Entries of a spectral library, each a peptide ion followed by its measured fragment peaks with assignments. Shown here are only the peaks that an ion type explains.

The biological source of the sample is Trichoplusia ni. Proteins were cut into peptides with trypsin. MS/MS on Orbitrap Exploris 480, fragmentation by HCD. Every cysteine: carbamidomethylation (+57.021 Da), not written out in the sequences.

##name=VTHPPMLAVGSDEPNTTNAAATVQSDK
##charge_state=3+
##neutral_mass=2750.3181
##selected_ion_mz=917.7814
#ProductMz  Rel. Int.  label
147.114  19  y1
212.105  34  int. PN
313.154  21  int. PNT
320.173  13  b3-H2O
338.185  29  b3
349.174  47  y3
460.208  20  y4-NH3
477.235  40  y4
510.279  15  int. PPMLA
576.304  34  y5
609.348  16  int. PPMLAV
663.331  15  b6
677.351  49  y6
700.848  35  y14-NH3²⁺
709.356  37  y14²⁺
748.388  64  y7
776.418  22  b7
819.425  98  y8
847.457  45  b8
890.462  65  y9
946.528  43  b9
1004.512  46  y10
1105.559  38  y11
1205.604  21  b12
1206.607  39  y12
1306.661  22  a13
1334.653  100  b13
1400.671  22  y14-NH3
1417.706  27  y14
1418.703  38  y14+i
Estimated probability: 0.99

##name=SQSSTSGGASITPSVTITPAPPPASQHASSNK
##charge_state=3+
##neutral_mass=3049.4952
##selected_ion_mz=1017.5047
#ProductMz  Rel. Int.  label
141.103  6  int. PA-CO
169.099  7  int. PA
187.146  5  int. IT-CO
195.115  3  int. PP
199.072  3  b2-NH3
199.109  4  int. TP
215.141  6  int. IT
216.099  33  b2
266.152  8  int. PAP
270.147  4  int. TPA
284.163  6  int. PSV
285.122  4  b3-H2O
303.131  11  b3
316.189  4  int. TIT
363.204  3  int. PAPP
367.200  21  int. TPAP
372.155  6  b4-H2O
385.211  11  int. TPSV
390.164  3  b4
435.223  5  y4
473.202  5  b5-H2O
498.296  5  int. PSVTI
506.261  5  y5
513.756  7  y10²⁺
562.281  29  y11²⁺
599.343  16  int. PSVTIT
601.803  4  y12-H2O²⁺
602.302  4  y12-NH3²⁺
610.808  96  y12²⁺
617.257  3  b7-H2O
643.321  6  y6
646.329  3  y13²⁺
646.829  4  y13²⁺+i
694.854  9  y14²⁺
745.381  5  y15²⁺
745.880  5  y15²⁺+i
763.327  6  b9
850.367  3  b10
858.409  8  y8
945.430  8  b11-H2O
963.443  8  b11
994.023  5  y20²⁺
1026.502  21  y10
1044.545  4  y21²⁺
1046.482  12  b12-H2O
1064.496  11  b12
1106.537  3  y11-NH3
1123.556  34  y11
1202.602  5  y12-H2O
1203.595  5  y12-NH3
1220.610  100  y12
1248.574  3  b14
1291.649  8  y13
1388.700  76  y14
1430.690  6  b16-H2O
1489.752  21  y15
1703.885  9  y17
1987.043  8  y20
Estimated probability: 0.99

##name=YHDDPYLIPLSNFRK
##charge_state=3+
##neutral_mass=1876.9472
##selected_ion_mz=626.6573
#ProductMz  Rel. Int.  label
120.082  11  imm F
129.103  3  y1-H2O
136.077  11  imm Y
183.151  14  int. IP-CO
201.125  1  int. LS
211.145  6  int. IP
233.131  1  int. PY-CO
261.125  2  int. PY
273.136  2  a2
301.131  9  b2
314.625  1  b5²⁺
368.123  4  int. HDD
374.210  3  y6-NH3²⁺
382.727  1  y6²⁺
416.160  4  b3
422.246  2  y7-H2O²⁺
431.253  31  y7²⁺
450.285  1  y3
489.236  2  int. DPYL
491.181  3  int. DDPY
531.187  14  b4
564.332  3  y4
634.335  3  y5-NH3
651.362  28  y5
715.395  3  int. PLSNFR
747.421  1  y6-NH3
763.313  3  a6
764.446  16  y6
773.295  2  b6-H2O
791.304  34  b6
843.490  2  y7-H2O
844.471  8  y7-NH3
861.499  100  y7
876.393  8  a7
904.389  41  b7
974.588  5  y8
989.484  3  a8
1017.479  7  b8
1087.662  1  y9
Estimated probability: 0.99

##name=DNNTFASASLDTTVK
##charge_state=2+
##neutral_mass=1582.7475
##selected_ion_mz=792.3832
#ProductMz  Rel. Int.  label
120.082  11  imm F
129.103  16  y1-H2O
147.114  11  y1
202.084  6  a2
212.068  7  b2-H2O
213.053  9  b2-NH3
216.099  15  int. NT
229.095  7  int. NN
230.078  43  b2
246.183  14  y2
327.096  13  b3-NH3
344.123  19  b3
347.232  14  y3
427.160  39  b4-H2O
428.144  9  b4-NH3
445.170  29  b4
448.280  17  y4
563.308  21  y5
574.232  10  b5-H2O
763.425  41  y7
834.466  40  y8
903.485  8  y9-H2O
921.495  87  y9
974.517  8  y10-H2O
992.532  100  y10
1121.582  9  y11-H2O
1139.603  72  y11
1240.656  18  y12
Estimated probability: 0.99

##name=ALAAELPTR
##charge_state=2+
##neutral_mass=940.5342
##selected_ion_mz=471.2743
#ProductMz  Rel. Int.  label
143.083  9  int. AA
157.135  97  a2
175.121  11  y1
185.130  59  b2
256.168  13  b3
272.126  10  int. AAE
356.195  21  y3-NH3
373.222  30  y3
469.282  5  y4-NH3
486.307  37  y4
615.351  41  y5
686.388  48  y6
757.426  100  y7
Estimated probability: 0.99